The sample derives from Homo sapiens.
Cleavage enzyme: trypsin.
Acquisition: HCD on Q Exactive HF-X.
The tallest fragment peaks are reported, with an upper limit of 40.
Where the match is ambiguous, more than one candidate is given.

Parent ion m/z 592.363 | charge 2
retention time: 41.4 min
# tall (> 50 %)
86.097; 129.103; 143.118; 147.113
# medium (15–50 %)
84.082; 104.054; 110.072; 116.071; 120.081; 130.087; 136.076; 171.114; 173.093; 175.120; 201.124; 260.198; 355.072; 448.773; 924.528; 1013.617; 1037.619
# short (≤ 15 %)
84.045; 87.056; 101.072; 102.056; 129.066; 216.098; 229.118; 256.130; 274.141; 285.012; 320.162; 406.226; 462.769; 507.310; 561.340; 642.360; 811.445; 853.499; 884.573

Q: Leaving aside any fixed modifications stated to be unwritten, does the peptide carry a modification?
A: No, there is none to report.

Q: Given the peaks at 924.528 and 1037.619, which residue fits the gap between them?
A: The spacing of 113.091 matches leucine or isoleucine (L/I), whose residue mass is 113.084.

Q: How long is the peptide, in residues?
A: Length: 10 residues.

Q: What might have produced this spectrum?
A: AVEQIRNILK (98%)

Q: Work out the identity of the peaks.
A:
  147.113 y_1
  260.198 y_2
  884.573 y_7
  1013.617 y_8
  507.310 y_8^2+
  171.114 b_2
  811.445 b_7
  406.226 b_7^2+
  924.528 b_8
  462.769 b_8^2+
  1037.619 b_9
  129.103 y_1-18
  130.087 y_1-17
  143.118 a_2
  201.124 internal VE-28
  229.118 internal VE
  84.045 Imm-E-18
  84.082 Imm-K-17
  86.097 Imm-L/I
  87.056 Imm-N
  101.072 Imm-Q
  102.056 Imm-E

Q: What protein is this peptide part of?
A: Splicing factor 1 (SF1, Q15637), residues 218 to 227.